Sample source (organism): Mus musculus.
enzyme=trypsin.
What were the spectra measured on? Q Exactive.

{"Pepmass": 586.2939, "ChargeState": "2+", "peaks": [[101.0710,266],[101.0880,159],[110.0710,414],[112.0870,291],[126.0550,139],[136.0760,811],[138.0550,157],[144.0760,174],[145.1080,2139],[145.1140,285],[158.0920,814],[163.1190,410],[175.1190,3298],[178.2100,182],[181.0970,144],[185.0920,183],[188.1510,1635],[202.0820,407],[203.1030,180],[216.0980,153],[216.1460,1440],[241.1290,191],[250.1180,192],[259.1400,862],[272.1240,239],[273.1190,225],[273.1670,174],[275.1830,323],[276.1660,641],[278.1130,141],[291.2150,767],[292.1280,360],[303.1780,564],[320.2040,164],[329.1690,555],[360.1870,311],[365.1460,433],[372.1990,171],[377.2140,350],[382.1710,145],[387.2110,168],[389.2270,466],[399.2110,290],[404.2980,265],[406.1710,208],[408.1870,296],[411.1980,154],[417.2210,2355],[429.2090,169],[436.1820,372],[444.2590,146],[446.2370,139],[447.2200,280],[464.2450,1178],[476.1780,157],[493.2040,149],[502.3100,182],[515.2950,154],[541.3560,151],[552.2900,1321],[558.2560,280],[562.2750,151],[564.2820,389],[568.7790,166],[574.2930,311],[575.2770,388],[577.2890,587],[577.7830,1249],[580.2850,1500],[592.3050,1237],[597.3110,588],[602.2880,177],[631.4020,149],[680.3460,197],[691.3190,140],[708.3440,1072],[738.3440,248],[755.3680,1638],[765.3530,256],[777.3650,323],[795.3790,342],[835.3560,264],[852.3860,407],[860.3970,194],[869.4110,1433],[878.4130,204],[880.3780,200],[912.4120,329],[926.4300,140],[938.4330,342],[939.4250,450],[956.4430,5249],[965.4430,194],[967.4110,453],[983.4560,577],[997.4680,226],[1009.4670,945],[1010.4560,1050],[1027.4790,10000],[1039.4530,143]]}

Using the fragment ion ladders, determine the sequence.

Precursor record: m/z 586.2939 | charge 2+ | neutral mass 1170.573 Da.

y series, C-terminal residue first, counted from water plus a proton (19.018):
y1 175.1190: +156.1012 = R
y2 276.1660: +101.0470 = T
y3 377.2140: +101.0480 = T
y4 464.2450: +87.0310 = S
y5 592.3050: +128.0600 = Q
y6 755.3680: +163.0630 = Y
y7 869.4110: +114.0430 = N
y8 956.4430: +87.0320 = S
From: last y ion; to: whole peptide (MH+); difference: 215.14 = A with the terminal +144.10

Here is the b series, read from the N-terminus and starting from a proton (1.007):
b1 216.1460: +215.1387 = A with the terminal +144.10
b2 303.1780: +87.0320 = S
b3 417.2210: +114.0430 = N
b4 580.2850: +163.0640 = Y
b5 708.3440: +128.0590 = Q
b6 795.3790: +87.0350 = S
b8 997.4680: +202.0890 = a gap that could be A + M, or T + T
Final b -> MH+ less water: 156.10 = R

Match = [iTRAQ4plex]-ASNYQSTTR, mass (calc.) = 1170.575 Da.

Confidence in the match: 99%
Marked peaks: {"175.12": "y1", "276.17": "y2", "377.21": "y3", "464.25": "y4", "592.31": "y5", "755.37": "y6", "869.41": "y7", "956.44": "y8", "216.15": "b1", "303.18": "b2", "417.22": "b3", "580.29": "b4", "708.34": "b5", "795.38": "b6", "997.47": "b8", "158.09": "y1-NH3", "259.14": "y2-NH3", "360.19": "y3-NH3", "446.24": "y4-H2O", "447.22": "y4-NH3", "574.29": "y5-H2O", "575.28": "y5-NH3", "738.34": "y6-NH3", "852.39": "y7-NH3", "938.43": "y8-H2O", "939.43": "y8-NH3", "399.21": "b3-H2O", "562.28": "b4-H2O", "691.32": "b5-NH3", "777.37": "b6-H2O", "878.41": "b7-H2O", "188.15": "a1", "275.18": "a2", "389.23": "a3", "552.29": "a4", "680.35": "a5", "577.29": "p-H2O++", "577.78": "p-NH3++", "185.09": "TT-H2O internal", "202.08": "SN internal", "203.10": "TT internal", "216.10": "QS internal", "250.12": "NY-CO internal", "278.11": "NY internal", "292.13": "YQ internal", "365.15": "SNY internal", "406.17": "NYQ internal", "493.20": "SNYQ internal", "101.07": "Imm-Q", "112.09": "Imm-R-NH3", "136.08": "Imm-Y", "145.11": "cleaved tag"}